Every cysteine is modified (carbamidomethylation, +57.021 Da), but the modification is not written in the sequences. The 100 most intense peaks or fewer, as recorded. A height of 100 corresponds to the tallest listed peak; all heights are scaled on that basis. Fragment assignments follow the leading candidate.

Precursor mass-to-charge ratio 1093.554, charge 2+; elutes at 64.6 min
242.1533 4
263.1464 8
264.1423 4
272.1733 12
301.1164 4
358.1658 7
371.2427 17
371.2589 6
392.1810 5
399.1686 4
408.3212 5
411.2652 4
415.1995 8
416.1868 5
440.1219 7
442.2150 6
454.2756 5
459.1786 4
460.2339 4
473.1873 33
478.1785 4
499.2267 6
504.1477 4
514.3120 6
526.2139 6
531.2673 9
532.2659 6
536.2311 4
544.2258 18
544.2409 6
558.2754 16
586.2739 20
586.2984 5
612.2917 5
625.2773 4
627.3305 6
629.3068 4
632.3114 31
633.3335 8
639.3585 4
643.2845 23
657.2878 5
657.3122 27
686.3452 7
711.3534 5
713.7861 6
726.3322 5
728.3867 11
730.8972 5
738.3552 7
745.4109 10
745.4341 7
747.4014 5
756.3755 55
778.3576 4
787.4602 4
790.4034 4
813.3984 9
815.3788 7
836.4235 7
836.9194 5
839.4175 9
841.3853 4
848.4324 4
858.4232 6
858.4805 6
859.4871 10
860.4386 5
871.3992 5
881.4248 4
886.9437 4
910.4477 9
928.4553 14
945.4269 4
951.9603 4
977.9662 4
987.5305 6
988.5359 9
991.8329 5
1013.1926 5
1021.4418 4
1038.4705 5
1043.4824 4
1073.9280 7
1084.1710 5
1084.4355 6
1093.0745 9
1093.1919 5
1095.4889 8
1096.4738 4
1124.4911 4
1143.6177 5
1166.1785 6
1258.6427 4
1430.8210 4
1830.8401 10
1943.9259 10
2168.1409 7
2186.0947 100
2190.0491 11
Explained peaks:
272.1733 → y2
358.1658 → b3
371.2427 → y3
473.1873 → b4
531.2673 → y4
532.2659 → y4 M+1
558.2754 → a5
586.2739 → b5
632.3114 → y5
657.3122 → b6
728.3867 → y6-NH3
738.3552 → b7-H2O
745.4109 → y6
756.3755 → b7
839.4175 → b8-H2O
858.4805 → y7
910.4477 → b9-H2O
928.4553 → b9
987.5305 → y8
1043.4824 → b10
1143.6177 → y10
1258.6427 → y11
2186.0947 → prec
Best hit: IEDDIAVTADGVELLTCVPR
Confidence: 0.99
Next best: -
PTMs: only the fixed ones
Theoretical neutral mass: 2185.0936 Da
Matched intensity: 48%
Backbone bonds with an ion: 14 of 19
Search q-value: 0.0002
Precursor neutral mass: 2185.093 Da
Order taken from the database: I1-D3, T8-A9, G11-V12, P19-R20

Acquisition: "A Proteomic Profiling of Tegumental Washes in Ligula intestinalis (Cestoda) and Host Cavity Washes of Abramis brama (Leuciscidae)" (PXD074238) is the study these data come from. The protease used was trypsin. Measurements were performed with timsTOF Pro as the instrument.